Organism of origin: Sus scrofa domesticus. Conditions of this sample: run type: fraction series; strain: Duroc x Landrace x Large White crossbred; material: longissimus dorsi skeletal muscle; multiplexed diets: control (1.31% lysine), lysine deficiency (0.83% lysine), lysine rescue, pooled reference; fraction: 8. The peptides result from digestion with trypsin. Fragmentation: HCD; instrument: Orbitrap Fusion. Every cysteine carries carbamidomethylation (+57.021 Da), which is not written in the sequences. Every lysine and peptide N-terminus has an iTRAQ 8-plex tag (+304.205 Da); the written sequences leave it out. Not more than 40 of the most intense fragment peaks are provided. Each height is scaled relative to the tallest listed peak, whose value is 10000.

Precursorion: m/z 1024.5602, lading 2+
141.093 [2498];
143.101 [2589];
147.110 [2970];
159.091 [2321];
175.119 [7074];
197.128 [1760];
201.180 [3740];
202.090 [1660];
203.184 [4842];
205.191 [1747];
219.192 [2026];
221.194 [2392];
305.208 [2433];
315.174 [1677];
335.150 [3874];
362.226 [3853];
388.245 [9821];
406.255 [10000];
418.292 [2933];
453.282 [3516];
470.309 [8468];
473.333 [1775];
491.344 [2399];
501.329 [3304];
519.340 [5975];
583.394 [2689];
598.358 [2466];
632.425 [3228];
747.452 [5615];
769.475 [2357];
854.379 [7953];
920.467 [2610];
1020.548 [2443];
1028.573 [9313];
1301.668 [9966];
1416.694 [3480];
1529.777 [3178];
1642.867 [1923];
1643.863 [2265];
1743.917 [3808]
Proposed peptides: {"TILDGTDQMWLPVVR": "99%"}
Modified residues: only the fixed ones
Precursor error: -1.0 ppm
Explained intensity: 57%
Bonds covered: 9 of 14
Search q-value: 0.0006
Residues whose order the peaks leave open: G5-D7, Q8-M9, P12-V14
Ion assignments: 159.091: immonium W, 175.119: y1, 197.128: internal-PV, 406.255: b1, 453.282: y4-17, 470.309: y4, 491.344: a2, 501.329: b2-18, 519.340: b2, 583.394: y5, 632.425: b3, 747.452: b4, 769.475: y6, 1020.548: b7, 1028.573: y8, 1301.668: y11, 1416.694: y12, 1529.777: y13, 1642.867: y14, 1643.863: y14 13C